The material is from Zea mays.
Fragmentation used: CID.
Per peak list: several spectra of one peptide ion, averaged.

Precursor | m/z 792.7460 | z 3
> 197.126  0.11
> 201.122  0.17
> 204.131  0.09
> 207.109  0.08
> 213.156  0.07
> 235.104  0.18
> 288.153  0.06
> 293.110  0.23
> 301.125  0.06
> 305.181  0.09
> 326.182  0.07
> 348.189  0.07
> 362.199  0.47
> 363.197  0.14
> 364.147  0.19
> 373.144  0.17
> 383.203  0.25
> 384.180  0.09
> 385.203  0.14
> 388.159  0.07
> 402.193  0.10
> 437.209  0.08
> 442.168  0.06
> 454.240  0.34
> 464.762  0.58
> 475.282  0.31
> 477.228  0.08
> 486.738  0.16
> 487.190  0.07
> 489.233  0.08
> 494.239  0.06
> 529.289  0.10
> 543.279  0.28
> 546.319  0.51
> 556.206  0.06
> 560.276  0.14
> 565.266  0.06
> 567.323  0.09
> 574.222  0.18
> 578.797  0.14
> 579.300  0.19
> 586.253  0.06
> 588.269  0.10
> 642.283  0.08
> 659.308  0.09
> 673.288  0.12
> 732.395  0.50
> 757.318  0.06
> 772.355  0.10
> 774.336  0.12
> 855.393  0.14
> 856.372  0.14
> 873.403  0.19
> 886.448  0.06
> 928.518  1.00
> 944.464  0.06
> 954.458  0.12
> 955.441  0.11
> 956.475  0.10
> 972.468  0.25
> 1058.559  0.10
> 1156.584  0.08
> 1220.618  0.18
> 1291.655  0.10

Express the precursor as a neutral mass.
Subtract 1.00728 from the m/z and multiply the result by 3: 2375.216 Da.

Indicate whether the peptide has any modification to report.
No, none to report.

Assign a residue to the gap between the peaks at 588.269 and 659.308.
The match is alanine (A): gap 71.039, residue mass 71.037.

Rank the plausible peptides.
SISNWADVVIAYEPVWAIGTGK, 0.99

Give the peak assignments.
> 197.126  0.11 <internal PV>
> 201.122  0.17 <b2+>
> 204.131  0.09 <y2+>
> 207.109  0.08 <internal AY-CO>
> 213.156  0.07 <internal VI>
> 235.104  0.18 <internal AY>
> 288.153  0.06 <b3+>
> 293.110  0.23 <internal YE>
> 301.125  0.06 <internal NW>
> 305.181  0.09 <y3+>
> 326.182  0.07 <?>
> 348.189  0.07 <internal IAY>
> 362.199  0.47 <y4+>
> 363.197  0.14 <y4+ isotope>
> 364.147  0.19 <internal AYE>
> 373.144  0.17 <internal WAD>
> 383.203  0.25 <internal PVW>
> 384.180  0.09 <b4-H2O+>
> 385.203  0.14 <internal ADVV>
> 388.159  0.07 <internal SNW>
> 402.193  0.10 <b4+>
> 437.209  0.08 <?>
> 442.168  0.06 <?>
> 454.240  0.34 <internal PVWA>
> 464.762  0.58 <y9++>
> 475.282  0.31 <y5+>
> 477.228  0.08 <internal IAYE>
> 486.738  0.16 <?>
> 487.190  0.07 <internal NWAD>
> 489.233  0.08 <internal YEPV>
> 494.239  0.06 <?>
> 529.289  0.10 <y10++>
> 543.279  0.28 <?>
> 546.319  0.51 <y6+>
> 556.206  0.06 <?>
> 560.276  0.14 <a5+>
> 565.266  0.06 <?>
> 567.323  0.09 <internal PVWAI>
> 574.222  0.18 <?>
> 578.797  0.14 <?>
> 579.300  0.19 <?>
> 586.253  0.06 <?>
> 588.269  0.10 <b5+>
> 642.283  0.08 <b6-NH3+>
> 659.308  0.09 <b6+>
> 673.288  0.12 <?>
> 732.395  0.50 <y7+>
> 757.318  0.06 <?>
> 772.355  0.10 <?>
> 774.336  0.12 <b7+>
> 855.393  0.14 <b8-H2O+>
> 856.372  0.14 <b8-NH3+>
> 873.403  0.19 <b8+>
> 886.448  0.06 <y17-NH3++>
> 928.518  1.00 <y9+>
> 944.464  0.06 <a9+>
> 954.458  0.12 <b9-H2O+>
> 955.441  0.11 <b9-NH3+>
> 956.475  0.10 <?>
> 972.468  0.25 <b9+>
> 1058.559  0.10 <?>
> 1156.584  0.08 <b11+>
> 1220.618  0.18 <y11+>
> 1291.655  0.10 <y12+>

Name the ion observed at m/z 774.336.
mz=774.336; ion=b7+; description=the first 7 residues (SISNWAD), charge 1+

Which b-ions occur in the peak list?
b2, b3, b4, b5, b6, b7, b8, b9 and b11.

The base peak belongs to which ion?
m/z 928.518 is due to y9+, that is, the last 9 residues (PVWAIGTGK), charge 1+.